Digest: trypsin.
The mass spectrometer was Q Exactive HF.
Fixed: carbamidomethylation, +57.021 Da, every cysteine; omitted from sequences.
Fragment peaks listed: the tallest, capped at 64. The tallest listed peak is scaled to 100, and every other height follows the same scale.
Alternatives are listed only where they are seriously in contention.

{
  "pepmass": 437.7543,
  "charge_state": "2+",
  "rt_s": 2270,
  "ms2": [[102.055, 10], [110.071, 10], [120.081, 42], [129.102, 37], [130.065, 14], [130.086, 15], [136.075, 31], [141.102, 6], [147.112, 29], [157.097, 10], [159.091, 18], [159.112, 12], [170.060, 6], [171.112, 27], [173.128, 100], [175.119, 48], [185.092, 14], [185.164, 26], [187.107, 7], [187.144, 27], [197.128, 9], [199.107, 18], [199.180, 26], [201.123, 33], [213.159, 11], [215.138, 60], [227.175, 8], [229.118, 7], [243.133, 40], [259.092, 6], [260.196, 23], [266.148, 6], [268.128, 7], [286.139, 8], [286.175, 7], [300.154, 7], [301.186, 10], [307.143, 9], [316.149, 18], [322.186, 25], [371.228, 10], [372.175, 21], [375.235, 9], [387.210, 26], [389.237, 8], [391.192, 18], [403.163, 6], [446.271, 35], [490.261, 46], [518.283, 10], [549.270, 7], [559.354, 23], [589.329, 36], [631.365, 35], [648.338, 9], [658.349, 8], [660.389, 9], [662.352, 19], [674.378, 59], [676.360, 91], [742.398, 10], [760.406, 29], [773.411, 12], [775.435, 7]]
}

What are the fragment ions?
| m/z | ion |
|---|---|
| 173.128 | a2 |
| 175.119 | y1 |
| 201.123 | b2 |
| 300.154 | int(DIA) |
| 316.149 | b3 |
| 375.235 | y3 |
| 446.271 | y4 |
| 559.354 | y5 |
| 674.378 | y6 |

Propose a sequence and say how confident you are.
SLDIAISR (confidence 90%)
Probable co-eluting peptide: IELEELK (2+, m/z 437.25): y1 147.112, b2 243.133, y2 260.196, y3 389.237, y4 518.283, y5 631.365, y6 760.406